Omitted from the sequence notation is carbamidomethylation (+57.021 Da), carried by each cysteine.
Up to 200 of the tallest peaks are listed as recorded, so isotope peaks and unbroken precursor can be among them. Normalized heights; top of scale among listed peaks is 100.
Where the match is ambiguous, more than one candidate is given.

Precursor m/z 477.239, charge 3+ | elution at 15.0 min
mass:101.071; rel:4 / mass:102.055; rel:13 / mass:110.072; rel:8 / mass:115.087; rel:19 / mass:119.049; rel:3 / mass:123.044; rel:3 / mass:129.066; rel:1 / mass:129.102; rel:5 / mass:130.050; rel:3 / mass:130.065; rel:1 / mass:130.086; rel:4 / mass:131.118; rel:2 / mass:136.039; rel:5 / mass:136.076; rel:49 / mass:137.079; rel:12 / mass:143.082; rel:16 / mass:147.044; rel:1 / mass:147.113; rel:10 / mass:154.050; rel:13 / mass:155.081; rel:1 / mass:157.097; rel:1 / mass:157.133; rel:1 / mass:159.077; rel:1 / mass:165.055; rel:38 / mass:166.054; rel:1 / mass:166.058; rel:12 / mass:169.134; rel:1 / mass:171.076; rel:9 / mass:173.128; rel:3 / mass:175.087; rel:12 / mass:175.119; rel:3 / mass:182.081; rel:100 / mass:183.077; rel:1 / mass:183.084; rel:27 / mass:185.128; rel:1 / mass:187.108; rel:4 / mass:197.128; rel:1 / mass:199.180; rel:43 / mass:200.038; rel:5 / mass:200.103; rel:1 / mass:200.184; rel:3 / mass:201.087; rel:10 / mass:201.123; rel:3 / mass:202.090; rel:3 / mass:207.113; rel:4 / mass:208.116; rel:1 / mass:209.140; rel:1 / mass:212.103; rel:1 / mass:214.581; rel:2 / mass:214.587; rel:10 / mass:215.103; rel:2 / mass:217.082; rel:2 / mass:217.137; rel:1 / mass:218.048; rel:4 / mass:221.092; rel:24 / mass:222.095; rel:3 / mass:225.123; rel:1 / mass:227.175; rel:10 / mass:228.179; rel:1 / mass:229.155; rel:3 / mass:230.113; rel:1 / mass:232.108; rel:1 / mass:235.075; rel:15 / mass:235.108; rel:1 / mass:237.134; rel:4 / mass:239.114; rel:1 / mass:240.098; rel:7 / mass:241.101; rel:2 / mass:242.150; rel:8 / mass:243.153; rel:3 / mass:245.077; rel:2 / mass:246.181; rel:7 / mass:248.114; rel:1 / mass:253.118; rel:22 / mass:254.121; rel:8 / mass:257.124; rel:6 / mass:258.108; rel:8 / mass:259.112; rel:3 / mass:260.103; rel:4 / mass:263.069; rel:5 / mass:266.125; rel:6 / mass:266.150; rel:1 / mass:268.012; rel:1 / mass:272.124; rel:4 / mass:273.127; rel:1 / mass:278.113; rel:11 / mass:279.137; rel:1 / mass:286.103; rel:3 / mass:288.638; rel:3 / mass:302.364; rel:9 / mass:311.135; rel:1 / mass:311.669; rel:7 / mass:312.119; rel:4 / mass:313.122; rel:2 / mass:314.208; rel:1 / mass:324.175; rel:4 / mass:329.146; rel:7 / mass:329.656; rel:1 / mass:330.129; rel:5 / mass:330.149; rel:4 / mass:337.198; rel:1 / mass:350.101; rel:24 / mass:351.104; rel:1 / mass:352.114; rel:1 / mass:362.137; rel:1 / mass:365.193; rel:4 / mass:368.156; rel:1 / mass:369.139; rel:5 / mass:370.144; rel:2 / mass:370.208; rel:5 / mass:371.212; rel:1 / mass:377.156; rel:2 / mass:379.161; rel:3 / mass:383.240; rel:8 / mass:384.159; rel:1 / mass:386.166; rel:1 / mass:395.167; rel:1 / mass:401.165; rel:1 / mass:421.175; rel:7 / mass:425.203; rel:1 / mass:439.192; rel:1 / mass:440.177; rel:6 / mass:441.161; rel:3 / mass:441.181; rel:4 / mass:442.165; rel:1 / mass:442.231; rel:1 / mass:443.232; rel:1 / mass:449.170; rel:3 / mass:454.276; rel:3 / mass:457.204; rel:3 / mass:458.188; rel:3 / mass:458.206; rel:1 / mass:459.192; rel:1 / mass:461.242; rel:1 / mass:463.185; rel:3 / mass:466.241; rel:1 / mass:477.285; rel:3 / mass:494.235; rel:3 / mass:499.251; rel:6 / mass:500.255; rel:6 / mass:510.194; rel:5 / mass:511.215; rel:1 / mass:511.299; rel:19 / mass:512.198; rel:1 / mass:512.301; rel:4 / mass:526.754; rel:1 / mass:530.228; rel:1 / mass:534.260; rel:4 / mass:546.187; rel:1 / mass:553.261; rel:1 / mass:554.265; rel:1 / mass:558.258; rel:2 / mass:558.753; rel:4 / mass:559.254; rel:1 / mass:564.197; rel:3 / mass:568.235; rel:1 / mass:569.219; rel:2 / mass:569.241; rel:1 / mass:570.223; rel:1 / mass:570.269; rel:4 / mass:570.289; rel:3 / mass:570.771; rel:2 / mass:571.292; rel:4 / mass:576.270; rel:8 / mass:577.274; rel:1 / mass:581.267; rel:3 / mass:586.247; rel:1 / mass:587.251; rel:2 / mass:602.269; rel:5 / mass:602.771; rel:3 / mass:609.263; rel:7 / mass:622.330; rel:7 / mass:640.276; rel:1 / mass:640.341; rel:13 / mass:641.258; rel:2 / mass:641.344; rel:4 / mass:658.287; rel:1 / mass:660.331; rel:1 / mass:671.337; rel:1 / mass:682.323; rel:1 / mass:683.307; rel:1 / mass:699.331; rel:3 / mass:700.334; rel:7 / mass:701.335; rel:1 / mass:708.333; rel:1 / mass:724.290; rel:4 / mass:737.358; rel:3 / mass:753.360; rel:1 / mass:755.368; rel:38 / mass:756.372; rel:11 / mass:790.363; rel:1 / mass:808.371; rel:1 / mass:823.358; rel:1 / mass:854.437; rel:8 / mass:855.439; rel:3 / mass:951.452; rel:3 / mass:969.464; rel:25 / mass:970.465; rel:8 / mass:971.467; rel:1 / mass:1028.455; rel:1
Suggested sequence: ILSM(+15.99)DVDEGAHVK
How sure: firm
Calculated monoisotopic mass: 1428.6919 Da; Bonds covered: 11 of 12; Measured neutral mass: 1428.695 Da; Residues the ladder does not order: none
Matched peaks:
102.055  imm(E)
110.072  imm(H)
129.102  y1-H2O
130.086  y1-NH3
147.113  y1
199.180  a2
200.184  a2 13C
227.175  b2
228.179  b2 13C
229.155  y2-NH3
240.098  internal EGA-H2O
241.101  internal EGA-H2O 13C
246.181  y2
258.108  internal EGA
259.112  internal EGA 13C
266.125  internal GAH
311.669  y6-H2O++
314.208  b3
330.129  internal DVD
350.101  internal SM(+15.99)D
351.104  internal SM(+15.99)D 13C
362.137  internal M(+15.99)DV
365.193  internal GAHV
383.240  y3
395.167  internal EGAH
401.165  internal VDEG
443.232  b4-H2O
449.170  internal SM(+15.99)DV
454.276  y4
461.242  b4
463.185  internal LSM(+15.99)D
511.299  y5
512.301  y5 13C
526.754  y10-CH4SO++
558.258  b5-H2O
558.753  y10++
559.254  y10++ 13C
570.269  y11-CH4SO++
570.771  y11-CH4SO++ 13C
576.270  b5
577.274  b5 13C
602.269  y11++
602.771  y11++ 13C
622.330  y6-H2O
640.341  y6
641.344  y6 13C
737.358  y7-H2O
755.368  y7
756.372  y7 13C
790.363  b7
854.437  y8
855.439  y8 13C
951.452  y9-H2O
969.464  y9
970.465  y9 13C
971.467  y9 13C2

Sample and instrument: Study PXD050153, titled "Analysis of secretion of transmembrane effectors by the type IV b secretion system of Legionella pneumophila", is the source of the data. The sample was sourced from Legionella pneumophila. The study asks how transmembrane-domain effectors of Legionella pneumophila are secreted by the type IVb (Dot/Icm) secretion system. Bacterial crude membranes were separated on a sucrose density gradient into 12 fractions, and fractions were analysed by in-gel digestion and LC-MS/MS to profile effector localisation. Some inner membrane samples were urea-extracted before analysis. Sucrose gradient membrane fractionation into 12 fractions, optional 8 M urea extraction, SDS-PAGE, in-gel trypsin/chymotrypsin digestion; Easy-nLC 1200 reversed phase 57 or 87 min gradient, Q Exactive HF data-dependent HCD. The protein sample was treated with trypsin for digestion. Precursors were fragmented using HCD.